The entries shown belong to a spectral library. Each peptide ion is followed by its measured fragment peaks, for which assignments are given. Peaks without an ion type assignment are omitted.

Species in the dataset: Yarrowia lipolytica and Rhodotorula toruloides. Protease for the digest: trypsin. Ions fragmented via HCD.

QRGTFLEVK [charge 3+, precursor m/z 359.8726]
120.080 : 100% (immonium F) / 246.180 : 59% (y2) / 357.213 : 59% (y3-H2O) / 147.112 : 49% (y1) / 590.306 : 39% (b5) / 488.308 : 38% (y4) / 443.236 : 37% (b4) / 130.085 : 34% (y1-NH3) / 426.209 : 31% (b4-NH3) / 129.101 : 28% (y1-H2O)
243.133 : 25% (int LE) / 573.280 : 23% (b5-NH3) / 815.406 : 23% (b7-NH3) / 562.311 : 22% (a5) / 375.223 : 22% (y3) / 415.240 : 18% (a4) / 425.225 : 17% (b4-H2O) / 268.139 : 13% (b2-NH3) / 572.293 : 10% (b5-H2O) / 325.163 : 10% (b3-NH3)
408.201 : 10% (b7-NH3²⁺) / 215.139 : 10% (int LE-CO) / 686.363 : 9% (b6-NH3) / 213.116 : 8% (b4-H2O²⁺) / 228.169 : 8% (y2-H2O) / 285.165 : 8% (b2) / 635.379 : 7% (y5) / 390.202 : 7% (int FLE) / 342.188 : 5% (b3) / 703.387 : 4% (b6)
244.657 : 3% (y4²⁺)
Est. probability: 0.99

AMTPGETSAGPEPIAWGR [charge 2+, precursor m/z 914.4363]
762.874 : 100% (y15²⁺) / 982.508 : 38% (y9) / 813.398 : 26% (y16²⁺) / 925.486 : 25% (y8) / 1524.739 : 22% (y15) / 1140.576 : 21% (y11) / 1241.626 : 20% (y12) / 1053.544 : 18% (y10) / 699.392 : 16% (y6) / 284.123 : 10% (int PGE)
232.139 : 10% (y2) / 753.868 : 9% (y15-H2O²⁺) / 489.255 : 9% (y4) / 804.393 : 9% (y16-H2O²⁺) / 1427.688 : 8% (y14) / 418.218 : 8% (y3) / 385.171 : 7% (int TPGE) / 905.432 : 7% (parent-H2O²⁺) / 203.084 : 7% (b2) / 304.130 : 5% (b3)
175.089 : 5% (a2) / 1370.652 : 4% (y13) / 543.241 : 4% (int PGETSA) / 127.085 : 3% (int PG-CO) / 828.360 : 3% (b9-H2O) / 569.236 : 3% (b6-H2O) / 587.243 : 3% (b6) / 688.292 : 2% (b7) / 903.384 : 2% (b10) / 233.094 : 2% (int MT)
846.362 : 2% (b9) / 155.080 : 2% (int PG) / 757.318 : 2% (b8-H2O) / 472.200 : 2% (int PGETS) / 175.117 : 2% (y1) / 256.127 : 1% (int TPG) / 238.116 : 1% (int TPG-H2O)
Est. probability: 0.99